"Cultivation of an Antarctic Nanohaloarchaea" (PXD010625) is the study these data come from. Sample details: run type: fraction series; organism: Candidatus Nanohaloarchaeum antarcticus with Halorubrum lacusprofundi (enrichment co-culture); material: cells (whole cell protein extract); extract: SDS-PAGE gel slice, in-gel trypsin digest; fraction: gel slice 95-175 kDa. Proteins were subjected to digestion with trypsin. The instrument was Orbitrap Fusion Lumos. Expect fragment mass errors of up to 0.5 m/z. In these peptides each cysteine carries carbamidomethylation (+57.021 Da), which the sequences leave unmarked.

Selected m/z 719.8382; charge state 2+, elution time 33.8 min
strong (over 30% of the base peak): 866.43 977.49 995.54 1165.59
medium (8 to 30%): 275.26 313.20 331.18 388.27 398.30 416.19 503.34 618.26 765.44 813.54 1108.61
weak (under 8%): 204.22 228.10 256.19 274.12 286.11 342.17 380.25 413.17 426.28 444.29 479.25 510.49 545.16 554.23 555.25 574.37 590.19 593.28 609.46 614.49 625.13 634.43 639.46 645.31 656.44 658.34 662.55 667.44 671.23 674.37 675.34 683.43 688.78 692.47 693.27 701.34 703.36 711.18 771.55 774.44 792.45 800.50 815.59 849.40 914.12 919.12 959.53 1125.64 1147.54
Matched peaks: y2 +GK at 204.22, y3 +A at 275.26, y4 +L at 388.27, y5 +D at 503.34, y6 +D at 618.26, y7 +F at 765.44, y8 +T at 866.43, y9 +E at 995.54, y10 +I at 1108.61, y11 +G at 1165.59, b3 +DGT at 274.12, b4 +G at 331.18, b5 +I at 444.29, b7 +ET at 674.37, y8-NH3 at 849.40, y9-H2O at 977.49, b3-H2O at 256.19, b4-H2O at 313.20, b5-H2O at 426.28, b6-H2O at 555.25, a5 at 416.19
Best match: DGTGIETFDDLAGK
Confidence in the match: 0.99
Elemental formula: C61H95N15O25 | Mass error: -0.4 ppm | Bond coverage: 10 of 13 | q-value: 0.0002